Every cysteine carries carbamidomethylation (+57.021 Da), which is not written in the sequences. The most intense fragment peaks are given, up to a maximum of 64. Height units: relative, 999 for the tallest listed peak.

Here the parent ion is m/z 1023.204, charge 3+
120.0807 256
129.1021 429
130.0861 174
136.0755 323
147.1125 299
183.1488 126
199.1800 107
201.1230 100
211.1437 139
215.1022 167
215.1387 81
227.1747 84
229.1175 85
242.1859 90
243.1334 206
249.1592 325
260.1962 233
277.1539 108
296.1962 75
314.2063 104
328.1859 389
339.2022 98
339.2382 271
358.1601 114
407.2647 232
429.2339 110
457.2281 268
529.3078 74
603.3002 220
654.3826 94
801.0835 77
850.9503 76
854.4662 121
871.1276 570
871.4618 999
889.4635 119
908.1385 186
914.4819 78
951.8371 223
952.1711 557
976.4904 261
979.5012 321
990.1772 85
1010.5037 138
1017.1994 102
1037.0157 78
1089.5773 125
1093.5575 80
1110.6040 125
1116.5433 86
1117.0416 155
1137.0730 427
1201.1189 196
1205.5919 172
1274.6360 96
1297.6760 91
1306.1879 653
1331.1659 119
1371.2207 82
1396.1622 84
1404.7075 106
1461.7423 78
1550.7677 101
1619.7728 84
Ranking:
- VDLEPLKSLDQEIARPLENENQEFLK [99%]
Mods: none
Formula: C135H219N35O46
Bonds covered: 14 of 25
Protein's organism: Homo sapiens
Observed mass: 3066.590 Da
Order taken from the database: P5-L6, Q11-E12, I13-R15, P16-E23
Annotated peaks:
  1306.1879 y22(2+)
  952.1711 y24(3+) iso1
  129.1021 y1-18
  1137.0730 y19(2+)
  328.1859 b3
  979.5012 y16(2+)
  147.1125 y1
  339.2382 int(PLK)
  457.2281 b4
  120.0807 imm(F)
  260.1962 y2
  407.2647 y3
  951.8371 y24(3+)
  1201.1189 y20(2+)
  130.0861 y1-17
  215.1022 b2
  1110.6040 b10
  854.4662 b15(2+)
  1331.1659 b23(2+)
  358.1601 int(DLE)
  429.2339 a4
  1404.7075 b24(2+)
  1017.1994 parent-18(3+)
  654.3826 int(PLKSLD)
  1297.6760 y22-17(2+)
  242.1859 y2-18
  990.1772 y25(3+)
  1093.5575 y18(2+)
  1037.0157 y17(2+)
  850.9503 y14(2+)

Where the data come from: This sample is of Homo sapiens origin. Sample details: method: strong cation exchange fractionation; extract: strong cation exchange peptide fraction; fraction: SCX fraction 5. The digest was prepared with trypsin. Ion dissociation was performed by HCD.